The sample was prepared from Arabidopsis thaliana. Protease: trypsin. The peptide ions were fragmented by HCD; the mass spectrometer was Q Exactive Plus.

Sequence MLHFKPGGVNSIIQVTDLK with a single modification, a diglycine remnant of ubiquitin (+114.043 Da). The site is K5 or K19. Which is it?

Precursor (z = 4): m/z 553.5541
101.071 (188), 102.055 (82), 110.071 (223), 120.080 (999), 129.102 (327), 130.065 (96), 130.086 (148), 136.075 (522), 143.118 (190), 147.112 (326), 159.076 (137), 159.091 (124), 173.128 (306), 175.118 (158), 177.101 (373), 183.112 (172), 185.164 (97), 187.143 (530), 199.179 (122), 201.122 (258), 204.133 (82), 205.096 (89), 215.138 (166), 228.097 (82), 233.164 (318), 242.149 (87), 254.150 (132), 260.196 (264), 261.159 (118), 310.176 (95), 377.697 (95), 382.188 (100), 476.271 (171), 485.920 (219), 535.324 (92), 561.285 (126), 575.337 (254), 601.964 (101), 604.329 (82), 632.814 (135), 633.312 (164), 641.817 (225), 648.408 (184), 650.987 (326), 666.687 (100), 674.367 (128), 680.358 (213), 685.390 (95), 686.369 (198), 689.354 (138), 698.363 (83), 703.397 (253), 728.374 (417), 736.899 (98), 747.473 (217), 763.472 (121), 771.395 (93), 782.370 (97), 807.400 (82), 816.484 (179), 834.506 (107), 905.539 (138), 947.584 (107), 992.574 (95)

y1 at 147.112, y2 at 260.196 and y5 at 575.337 will fit K5 but will not fit K19. The peptide is MLHFK[GG]PGGVNSIIQVTDLK, with the modification on K5.

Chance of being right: 99%
Peak assignments: y1 at 147.112; y2 at 260.196; y4 at 476.271; y5 at 575.337; y6 at 703.397; y7 at 816.484; b3 at 382.188; b5 at 771.395; b11^2 at 641.817; b12^2 at 698.363; y1-H2O at 129.102; y1-NH3 at 130.086; y6-H2O at 685.390; y6-NH3 at 686.369; b11-H2O^2 at 632.814; b11-NH3^2 at 633.312; b12-H2O^2 at 689.354; imm. Q at 101.071; imm. H at 110.071; imm. F at 120.080